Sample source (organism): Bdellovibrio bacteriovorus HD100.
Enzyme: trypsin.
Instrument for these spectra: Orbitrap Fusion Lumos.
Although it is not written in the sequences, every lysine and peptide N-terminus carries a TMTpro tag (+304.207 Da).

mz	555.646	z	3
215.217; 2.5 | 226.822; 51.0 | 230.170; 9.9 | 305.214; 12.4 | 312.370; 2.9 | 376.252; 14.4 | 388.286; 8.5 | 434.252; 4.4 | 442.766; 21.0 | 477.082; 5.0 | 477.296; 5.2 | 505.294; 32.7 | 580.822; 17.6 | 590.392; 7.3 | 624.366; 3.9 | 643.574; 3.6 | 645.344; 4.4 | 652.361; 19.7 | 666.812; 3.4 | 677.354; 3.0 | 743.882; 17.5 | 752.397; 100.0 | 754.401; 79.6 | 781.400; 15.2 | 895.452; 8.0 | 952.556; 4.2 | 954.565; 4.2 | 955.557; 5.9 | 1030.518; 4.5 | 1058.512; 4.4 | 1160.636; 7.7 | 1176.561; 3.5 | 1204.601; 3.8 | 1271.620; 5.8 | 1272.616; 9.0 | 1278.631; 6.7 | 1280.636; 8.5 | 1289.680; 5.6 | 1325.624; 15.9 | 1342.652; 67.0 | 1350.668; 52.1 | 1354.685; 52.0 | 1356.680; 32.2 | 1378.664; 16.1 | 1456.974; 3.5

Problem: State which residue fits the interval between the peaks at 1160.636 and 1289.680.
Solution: The interval measures 129.044 and matches glutamate (E), residue mass 129.043.

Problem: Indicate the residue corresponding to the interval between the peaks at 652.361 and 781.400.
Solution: The gap amounts to 129.039; the matching residue is glutamate (E) at residue mass 129.043.

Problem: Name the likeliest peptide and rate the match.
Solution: AEFENYKR
Confidence: near certain

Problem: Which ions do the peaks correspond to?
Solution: 505.294 [b2], 442.766 [y4(2+)], 652.361 [b3], 580.822 [y6(2+)], 781.400 [b4], 376.252 [b1], 305.214 [tag ion], 895.452 [b5], 1160.636 [y6], 590.392 [y2-NH3], 1289.680 [y7], 477.296 [a2], 1030.518 [a6], 1058.512 [b6], 434.252 [y4-NH3(2+)], 645.344 [y7(2+)], 624.366 [a3]